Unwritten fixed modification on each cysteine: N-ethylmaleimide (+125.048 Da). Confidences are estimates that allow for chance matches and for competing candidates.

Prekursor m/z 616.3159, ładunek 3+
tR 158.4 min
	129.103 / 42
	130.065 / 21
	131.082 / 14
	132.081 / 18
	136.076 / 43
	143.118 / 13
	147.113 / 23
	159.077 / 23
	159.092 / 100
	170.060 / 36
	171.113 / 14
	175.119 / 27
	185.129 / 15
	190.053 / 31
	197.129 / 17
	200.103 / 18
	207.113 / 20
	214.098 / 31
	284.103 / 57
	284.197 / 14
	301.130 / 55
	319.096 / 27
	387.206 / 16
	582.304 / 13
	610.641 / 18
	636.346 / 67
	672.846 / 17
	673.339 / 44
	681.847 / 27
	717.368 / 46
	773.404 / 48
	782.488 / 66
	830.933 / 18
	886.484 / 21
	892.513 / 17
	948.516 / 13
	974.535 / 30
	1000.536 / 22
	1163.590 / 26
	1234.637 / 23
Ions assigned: 175.119 is y(1)+ | 636.346 is y(5)+ | 773.404 is y(6)+ | 387.206 is y(6)++ | 886.484 is y(7)+ | 1000.536 is y(8)+ | 1163.590 is y(9)+ | 582.304 is y(9)++ | 1234.637 is y(10)+ | 681.847 is y(11)++ | 717.368 is y(12)++ | 830.933 is y(14)++ | 301.130 is b(2)+ | 673.339 is y(11)-NH3++ | 284.103 is b(2)-NH3+ | 610.641 is p-NH3+++ | 143.118 is int. GI-CO | 171.113 is int. GI | 185.129 is int. LA | 200.103 is int. AQ | 136.076 is imm. Y | 159.092 is imm. W
Assignment: WNLAQAYNLHGIQYR
Confidence: almost certain
Not ruled out: none close
Calculated monoisotopic mass: 1845.9275 Da | Precursor mass error: -0.9 ppm | Cleavages seen: 11 of 14 | Species: Drosophila melanogaster | Order not shown by the fragments: G11-Y14

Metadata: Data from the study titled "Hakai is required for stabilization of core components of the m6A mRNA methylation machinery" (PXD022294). The material is from Drosophila melanogaster. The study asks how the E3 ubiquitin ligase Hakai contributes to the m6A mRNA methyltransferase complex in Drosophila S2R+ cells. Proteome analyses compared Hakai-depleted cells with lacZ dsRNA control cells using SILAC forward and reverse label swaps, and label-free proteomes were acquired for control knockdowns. Experimental condition: strain: S2R+; material: cells; genotype: control knockdown (lacZ dsRNA). Cleaved with trypsin. Instrument and fragmentation method: Q Exactive Plus, HCD.